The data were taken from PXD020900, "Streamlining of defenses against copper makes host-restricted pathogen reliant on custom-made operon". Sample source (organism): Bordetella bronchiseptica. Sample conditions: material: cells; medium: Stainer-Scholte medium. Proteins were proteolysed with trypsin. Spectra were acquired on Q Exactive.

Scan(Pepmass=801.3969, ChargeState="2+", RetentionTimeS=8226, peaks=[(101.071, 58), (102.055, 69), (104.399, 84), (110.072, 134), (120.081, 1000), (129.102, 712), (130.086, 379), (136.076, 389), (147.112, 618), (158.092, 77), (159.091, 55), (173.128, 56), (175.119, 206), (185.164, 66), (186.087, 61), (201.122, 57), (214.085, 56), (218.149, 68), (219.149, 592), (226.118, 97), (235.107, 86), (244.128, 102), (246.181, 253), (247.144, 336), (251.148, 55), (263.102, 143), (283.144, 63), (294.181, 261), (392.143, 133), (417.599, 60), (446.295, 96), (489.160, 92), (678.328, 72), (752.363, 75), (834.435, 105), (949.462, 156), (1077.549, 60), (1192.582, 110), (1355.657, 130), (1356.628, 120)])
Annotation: 147.112 y1, 246.181 y2, 446.295 y4, 834.435 y7, 949.462 y8, 1077.549 y9, 1192.582 y10, 1355.657 y11, 678.328 y11 2+, 247.144 b2, 129.102 y1-H2O, 130.086 y1-NH3, 219.149 a2, 173.128 internal LS-CO, 201.122 internal LS, 244.128 internal DK, 120.081 F immonium, 136.076 Y immonium
Proposed sequence: VFYDKDC[Carbamidomethyl]DLSLVK [99%]
Modified residues: carbamidomethylation on C7
Calculated mass: 1600.7807 Da
Mass error: -0.9 ppm
Share of listed intensity explained: 71%
Bond coverage: 8 of 12
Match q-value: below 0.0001
Protein match: Ketol-acid reductoisomerase (NADP(+)) (ilvC, Q7WCP6)
Residues: 3-15
Protein's organism: Bordetella bronchiseptica
Precursor neutral mass: 1600.779 Da